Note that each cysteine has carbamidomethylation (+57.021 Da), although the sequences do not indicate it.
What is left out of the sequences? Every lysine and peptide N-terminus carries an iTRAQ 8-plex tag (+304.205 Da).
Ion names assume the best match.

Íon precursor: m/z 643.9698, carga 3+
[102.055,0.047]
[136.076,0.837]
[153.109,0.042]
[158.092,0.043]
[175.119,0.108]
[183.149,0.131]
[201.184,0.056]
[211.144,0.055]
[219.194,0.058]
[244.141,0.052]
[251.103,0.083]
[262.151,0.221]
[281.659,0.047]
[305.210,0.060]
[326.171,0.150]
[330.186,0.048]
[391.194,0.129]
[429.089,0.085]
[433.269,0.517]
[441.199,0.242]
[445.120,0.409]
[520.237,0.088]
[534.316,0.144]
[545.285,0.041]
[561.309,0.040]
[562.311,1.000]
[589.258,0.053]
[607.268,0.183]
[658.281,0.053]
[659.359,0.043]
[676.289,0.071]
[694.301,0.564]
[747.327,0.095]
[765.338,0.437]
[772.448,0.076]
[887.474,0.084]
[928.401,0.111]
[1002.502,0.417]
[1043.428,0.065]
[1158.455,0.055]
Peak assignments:
ion	m/z
y1 +R	175.12
y2 +S	262.15
y3 +E	391.19
y4 +E	520.24
y5 +S	607.27
y6 +S	694.30
y7 +A	765.34
y8 +Y	928.40
y9 +D	1043.43
y10 +D	1158.46
b1 +Q	433.27
b2 +E	562.31
b4 +PL	772.45
b5 +D	887.47
b6 +D	1002.50
y1-NH3	158.09
y2-H2O	244.14
y5-H2O	589.26
y6-H2O	676.29
y7-H2O	747.33
b2-NH3	545.29
a2	534.32
internal PL-CO	183.15
internal PL	211.14
internal PLD	326.17
internal PLDD	441.20
immonium E	102.06
immonium Y	136.08
cleaved tag	305.21
Best match: QEPLDDYASSEESR
Posterior probability: 99%
Calculated mass: 1928.8906 Da | Precursor error: -1.6 ppm | Intensity explained: 86% | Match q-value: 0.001 | Source protein: RCG45481, isoform CRA_a (Asb6, A6JU06) | Precursor neutral mass: 1928.888 Da

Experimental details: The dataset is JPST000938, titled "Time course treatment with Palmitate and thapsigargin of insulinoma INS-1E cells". Organism: Rattus rattus. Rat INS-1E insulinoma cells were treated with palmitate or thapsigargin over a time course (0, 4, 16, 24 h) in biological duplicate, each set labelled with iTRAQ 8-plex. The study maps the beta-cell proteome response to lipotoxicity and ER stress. Proteins digested, iTRAQ 8-plex labelled, pooled, fractionated by liquid chromatography (fractions each run separately), analysed by LC-MS/MS on LTQ Orbitrap Velos. Sample details: material: INS-1E insulinoma cells; strain: INS-1E. The digesting enzyme was trypsin. Fragmentation was carried out by HCD, with LTQ Orbitrap Velos as the instrument.